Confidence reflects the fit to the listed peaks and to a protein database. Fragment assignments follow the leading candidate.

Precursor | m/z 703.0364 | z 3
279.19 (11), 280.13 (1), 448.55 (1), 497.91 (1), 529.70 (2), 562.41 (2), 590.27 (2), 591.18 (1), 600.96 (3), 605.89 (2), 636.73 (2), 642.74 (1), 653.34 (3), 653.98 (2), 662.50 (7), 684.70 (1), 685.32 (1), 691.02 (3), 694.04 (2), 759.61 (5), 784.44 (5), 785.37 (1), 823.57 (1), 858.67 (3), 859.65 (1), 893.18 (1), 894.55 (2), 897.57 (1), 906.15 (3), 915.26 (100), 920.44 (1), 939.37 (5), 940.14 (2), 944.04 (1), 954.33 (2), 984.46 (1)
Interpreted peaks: 279.19 y2 +PY | 590.27 y5 +PTL | 784.44 y7 +GH | 662.50 b14^2 | 691.02 b15^2 +G | 759.61 b16^2 +H | 858.67 b18^2 +PT | 915.26 b19^2 +L | 653.34 b14-H2O^2 | 906.15 b19-H2O^2 | 591.18 y5 isotope | 785.37 y7 isotope
Best match: GGRVPGQSGVVESIGHPTLPY
Probability: 99%
Monoisotopic mass: 2106.0858 Da | Error: +0.7 ppm | Share of listed intensity explained: 79% | Protein's organism: Homo sapiens | Observed mass: 2106.087 Da | Order not shown by the fragments: G1-I14, P17-T18, P20-Y21

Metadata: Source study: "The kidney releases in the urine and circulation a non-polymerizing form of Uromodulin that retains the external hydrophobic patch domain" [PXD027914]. Derived from Homo sapiens. Recorded for this sample: method: Orbitrap Fusion Lumos, chymotrypsin digest, CID. Digestion: chymotrypsin. Dissociation method: CID. Fragment tolerance: 0.5 m/z.